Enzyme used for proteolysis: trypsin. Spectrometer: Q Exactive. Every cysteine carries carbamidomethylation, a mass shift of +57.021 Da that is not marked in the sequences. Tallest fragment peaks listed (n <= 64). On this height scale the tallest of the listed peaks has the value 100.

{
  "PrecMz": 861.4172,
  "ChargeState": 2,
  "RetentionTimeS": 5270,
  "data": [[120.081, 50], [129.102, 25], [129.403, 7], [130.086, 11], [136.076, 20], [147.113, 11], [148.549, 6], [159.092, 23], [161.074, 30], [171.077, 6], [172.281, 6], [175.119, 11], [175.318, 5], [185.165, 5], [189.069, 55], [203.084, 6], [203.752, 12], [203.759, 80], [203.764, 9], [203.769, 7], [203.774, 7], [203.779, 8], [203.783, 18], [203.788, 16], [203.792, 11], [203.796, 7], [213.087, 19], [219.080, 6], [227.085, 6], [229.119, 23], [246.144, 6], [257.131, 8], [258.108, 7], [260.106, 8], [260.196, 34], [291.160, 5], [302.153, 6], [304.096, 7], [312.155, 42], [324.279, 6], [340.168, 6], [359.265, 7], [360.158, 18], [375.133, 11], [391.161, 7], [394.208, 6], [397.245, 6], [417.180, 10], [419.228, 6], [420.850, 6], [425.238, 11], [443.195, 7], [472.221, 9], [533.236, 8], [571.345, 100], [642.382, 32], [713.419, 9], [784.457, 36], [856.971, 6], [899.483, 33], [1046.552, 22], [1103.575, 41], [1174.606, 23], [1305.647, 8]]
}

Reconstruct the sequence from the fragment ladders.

The uncharged mass of the precursor at m/z 861.4172 (2+) is 1720.820 Da.

y ions in order from the C-terminus, measured from water plus a proton (19.018):
y1 147.113: +128.095 = K
y2 260.196: +113.083 = L/I
y3 359.265: +99.069 = V
y5 571.345: +212.080 = perhaps D + P (order unknown)
y6 642.382: +71.037 = A
y7 713.419: +71.037 = A
y8 784.457: +71.038 = A
y9 899.483: +115.026 = D
y10 1046.552: +147.069 = F
y11 1103.575: +57.023 = G
y12 1174.606: +71.031 = A
y13 1305.647: +131.041 = M
From the end of the y ladder to the whole peptide (MH+): 416.18 = a gap, not read here

b ladder, starting at 1.007 for a proton, read from the N-terminus:
b2 189.069: +188.062 = perhaps G + M, or S + T (order unknown)
b3 302.153: +113.084 = L/I
b4 417.180: +115.027 = D

Partial sequence: [gap 188.062]LDMAGFDAAA[gap 212.080]VLK. L is written for L/I.

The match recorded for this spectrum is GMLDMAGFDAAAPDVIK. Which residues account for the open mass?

GM accounts for the 188.062 gap (calc. 188.062).
PD accounts for the 212.080 gap (calc. 212.080).
Its calculated mass is 1720.816 Da, and the precursor gives 1720.820.

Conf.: firm
Peak labels: F immonium (120.081) | y1-18 (129.102) | y1-17 (130.086) | y1 (147.113) | a2 (161.074) | b2 (189.069) | internal MA (203.084) | internal PD (213.087) | internal LD (229.119) | internal DAA (258.108) | internal MAG (260.106) | y2 (260.196) | b3 (302.153) | internal PDV (312.155) | y3 (359.265) | internal MLD (360.158) | internal DMAG (375.133) | internal AGFD (391.161) | b4 (417.180) | internal PDVI (425.238) | y5 (571.345) | y6 (642.382) | y7 (713.419) | y8 (784.457) | y9 (899.483) | y10 (1046.552) | y11 (1103.575) | y12 (1174.606) | y13 (1305.647)